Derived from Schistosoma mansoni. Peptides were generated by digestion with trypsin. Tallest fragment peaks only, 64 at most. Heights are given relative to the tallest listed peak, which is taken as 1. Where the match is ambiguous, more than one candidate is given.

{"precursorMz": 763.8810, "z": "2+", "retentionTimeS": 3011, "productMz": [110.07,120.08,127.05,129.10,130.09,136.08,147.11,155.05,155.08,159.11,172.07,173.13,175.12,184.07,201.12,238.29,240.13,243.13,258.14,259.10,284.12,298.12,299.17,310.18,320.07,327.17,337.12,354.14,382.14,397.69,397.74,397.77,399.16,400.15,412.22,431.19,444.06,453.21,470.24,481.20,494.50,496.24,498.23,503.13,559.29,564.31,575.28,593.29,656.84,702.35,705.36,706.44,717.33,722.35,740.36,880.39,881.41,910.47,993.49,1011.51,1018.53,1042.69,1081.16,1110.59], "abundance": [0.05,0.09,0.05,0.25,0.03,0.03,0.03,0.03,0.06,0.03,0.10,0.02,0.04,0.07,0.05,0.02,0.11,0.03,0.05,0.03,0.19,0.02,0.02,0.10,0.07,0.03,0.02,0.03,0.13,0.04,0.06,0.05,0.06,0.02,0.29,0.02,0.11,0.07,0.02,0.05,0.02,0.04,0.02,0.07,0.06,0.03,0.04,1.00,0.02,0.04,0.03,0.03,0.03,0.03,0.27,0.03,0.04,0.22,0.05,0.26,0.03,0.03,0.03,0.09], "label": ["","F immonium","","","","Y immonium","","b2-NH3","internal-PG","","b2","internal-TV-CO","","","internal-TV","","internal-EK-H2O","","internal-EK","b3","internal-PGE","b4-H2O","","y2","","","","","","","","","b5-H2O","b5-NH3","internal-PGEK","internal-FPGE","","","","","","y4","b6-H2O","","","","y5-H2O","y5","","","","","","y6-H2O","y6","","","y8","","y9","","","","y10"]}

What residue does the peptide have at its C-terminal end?
Tyrosine, symbol Y.

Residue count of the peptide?
15 amino acid residues.

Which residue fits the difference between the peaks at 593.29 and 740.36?
Spacing 147.07 -> phenylalanine (F), residue mass 147.07.

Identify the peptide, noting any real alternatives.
{"GNSGTVTGLFPGEKY": 0.99}

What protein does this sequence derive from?
non-specific serine/threonine protein kinase (A0A5K4ELN3), residues 4547 to 4561 (shared; other genes: 1).